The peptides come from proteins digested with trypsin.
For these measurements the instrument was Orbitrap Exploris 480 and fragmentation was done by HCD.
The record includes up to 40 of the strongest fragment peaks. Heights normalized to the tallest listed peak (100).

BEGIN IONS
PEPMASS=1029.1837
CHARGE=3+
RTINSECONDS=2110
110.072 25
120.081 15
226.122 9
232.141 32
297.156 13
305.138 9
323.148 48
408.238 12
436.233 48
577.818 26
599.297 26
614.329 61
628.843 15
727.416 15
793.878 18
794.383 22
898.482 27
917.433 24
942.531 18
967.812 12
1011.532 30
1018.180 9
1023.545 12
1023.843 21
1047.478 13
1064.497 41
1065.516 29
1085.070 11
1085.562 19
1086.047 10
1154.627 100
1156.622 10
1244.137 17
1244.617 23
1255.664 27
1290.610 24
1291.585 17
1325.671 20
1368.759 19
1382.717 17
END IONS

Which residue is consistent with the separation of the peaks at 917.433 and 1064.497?
Subtraction gives 147.064, which matches the residue mass of phenylalanine (F) (147.068).

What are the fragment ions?
y2 = 232.141; y6 = 614.329; y7 = 727.416; y9 = 942.531; y11 = 1154.627; y11^2 = 577.818; y12 = 1255.664; y13 = 1368.759; y17^2 = 898.482; y19^2 = 1011.532; y20^2 = 1085.070; y23^2 = 1244.137; y24^2 = 1325.671; b3 = 323.148; b4 = 436.233; b5 = 599.297; b8 = 917.433; b9 = 1064.497; b11 = 1290.610; b14^2 = 793.878; b3-18 = 305.138; b9-17 = 1047.478; a4 = 408.238; int PQ = 226.122; int PQA = 297.156; imm H = 110.072; imm F = 120.081; b14^2 iso1 = 794.383

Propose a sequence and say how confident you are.
ANHLYGNFFPEPQAMLTPDSKLPGLDGR
Assignment confidence: confident, 99%

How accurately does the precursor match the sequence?
Calc. m/z 1029.1782, error +5.4 ppm.

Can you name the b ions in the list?
b3, b4, b5, b8, b9, b11 and b14.

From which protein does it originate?
Tryptophan--tRNA ligase (trpS, A0A4P6HIJ7, Solidesulfovibrio carbinolicus), residues 173 to 200.

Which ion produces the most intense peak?
m/z 1154.627 corresponds to y11, i.e. the last 11 residues (PDSKLPGLDGR), charge 1+.